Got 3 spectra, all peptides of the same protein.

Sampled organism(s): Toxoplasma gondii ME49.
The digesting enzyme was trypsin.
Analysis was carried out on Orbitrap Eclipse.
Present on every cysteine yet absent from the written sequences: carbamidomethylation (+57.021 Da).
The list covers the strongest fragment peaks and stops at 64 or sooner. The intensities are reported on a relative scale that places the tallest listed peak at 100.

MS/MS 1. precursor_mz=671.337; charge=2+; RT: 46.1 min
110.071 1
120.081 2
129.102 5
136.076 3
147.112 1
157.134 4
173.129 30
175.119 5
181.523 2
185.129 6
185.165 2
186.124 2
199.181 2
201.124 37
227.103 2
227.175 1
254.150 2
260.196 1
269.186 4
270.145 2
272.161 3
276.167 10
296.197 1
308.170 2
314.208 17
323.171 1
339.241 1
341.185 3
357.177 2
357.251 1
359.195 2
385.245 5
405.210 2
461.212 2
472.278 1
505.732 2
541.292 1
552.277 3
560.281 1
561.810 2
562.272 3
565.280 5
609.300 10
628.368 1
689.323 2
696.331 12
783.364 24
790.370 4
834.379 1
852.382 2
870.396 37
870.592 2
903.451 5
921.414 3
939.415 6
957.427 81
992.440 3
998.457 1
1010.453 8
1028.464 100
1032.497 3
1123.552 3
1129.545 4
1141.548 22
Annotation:
y1 +R	175.119
y2 +T	276.167
y3 +E	405.210
y4 +F	552.277
y5 +G	609.300
y6 +S	696.331
y7 +S	783.364
y8 +S	870.396
y9 +S	957.427
y10 +A	1028.464
y11 +I	1141.548
b2 +SL	201.124
b3 +I	314.208
b4 +A	385.245
b5 +S	472.278
y8-H2O	852.382
y9-H2O	939.415
y10-H2O	1010.453
y10-H2O^2	505.732
y11-H2O^2	562.272
b3-H2O	296.197
a2	173.129
a4	357.251
int(IA-CO)	157.134
int(IA)	185.129
int(LI-CO)	199.181
int(LI)	227.175
int(IAS-H2O)	254.150
int(IAS)	272.161
int(IASS)	359.195
immonium F	120.081
Candidate sequences:
  SLIASSSSGFETR, 0.99

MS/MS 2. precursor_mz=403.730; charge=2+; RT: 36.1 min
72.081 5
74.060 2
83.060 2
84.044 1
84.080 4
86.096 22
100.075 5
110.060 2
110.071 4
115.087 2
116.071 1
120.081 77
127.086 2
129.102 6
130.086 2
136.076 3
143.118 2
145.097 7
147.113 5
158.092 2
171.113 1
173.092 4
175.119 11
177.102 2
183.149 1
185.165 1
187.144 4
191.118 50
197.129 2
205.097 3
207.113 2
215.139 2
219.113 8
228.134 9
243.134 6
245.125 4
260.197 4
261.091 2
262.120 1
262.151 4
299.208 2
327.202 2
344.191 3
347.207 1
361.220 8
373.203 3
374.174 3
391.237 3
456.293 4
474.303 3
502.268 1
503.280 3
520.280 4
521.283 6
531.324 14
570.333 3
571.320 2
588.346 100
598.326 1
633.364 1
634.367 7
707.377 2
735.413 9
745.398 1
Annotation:
y1 +R	175.119
y2 +S	262.151
y3 +V	361.220
y4 +L	474.303
y5 +G	531.324
y6 +G	588.346
y7 +F	735.413
b2 +AF	219.113
y1-NH3	158.092
y2-NH3	245.125
y3-NH3	344.191
y4-H2O	456.293
y6-H2O	570.333
y6-NH3	571.320
a2	191.118
int(GL-CO)	143.118
int(GL)	171.113
int(FG-CO)	177.102
int(FG)	205.097
int(GGL)	228.134
int(FGG)	262.120
int(GGLV)	327.202
immonium V	72.081
immonium L/I	86.096
immonium F	120.081
Candidate sequences:
  AFGGLVSR, 0.99

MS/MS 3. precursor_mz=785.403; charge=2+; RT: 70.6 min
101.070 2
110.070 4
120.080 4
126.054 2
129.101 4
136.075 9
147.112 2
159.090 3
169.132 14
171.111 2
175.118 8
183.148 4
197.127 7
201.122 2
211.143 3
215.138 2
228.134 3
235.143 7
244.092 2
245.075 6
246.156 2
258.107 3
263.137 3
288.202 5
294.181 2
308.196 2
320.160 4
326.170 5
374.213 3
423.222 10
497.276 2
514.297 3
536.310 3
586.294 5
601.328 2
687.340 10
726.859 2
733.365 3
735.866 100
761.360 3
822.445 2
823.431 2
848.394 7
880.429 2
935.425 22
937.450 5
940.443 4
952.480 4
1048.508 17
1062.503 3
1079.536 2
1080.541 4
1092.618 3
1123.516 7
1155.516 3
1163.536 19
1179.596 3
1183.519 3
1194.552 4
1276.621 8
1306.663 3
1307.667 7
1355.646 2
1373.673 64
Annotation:
y1 +R	175.118
y2 +L	288.202
y4 +PE	514.297
y5 +S	601.328
y6 +C	761.360
y7 +S	848.394
y8 +S	935.425
y9 +I	1048.508
y10 +D	1163.536
y11 +L	1276.621
y12 +P	1373.673
y12^2	687.340
y13^2 +P	735.866
b2 +VP	197.127
b3 +P	294.181
y4-NH3	497.276
y13-H2O^2	726.859
a2	169.132
int(PL-CO)	183.148
int(IS)	201.122
int(PL)	211.143
int(PPL)	308.196
int(PLD)	326.170
int(PPLD)	423.222
int(PPLDI)	536.310
Candidate sequences:
  VPPLDISSCSPELR, 0.99

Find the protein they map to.
HotDog ACOT-type domain-containing protein (TGME49_265360, S8EZA3).

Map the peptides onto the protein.
VPPLDISSCSPELR (297-310), SLIASSSSGFETR (311-323), AFGGLVSR (383-390).

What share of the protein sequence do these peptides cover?
Coverage 7% (35/516 residues).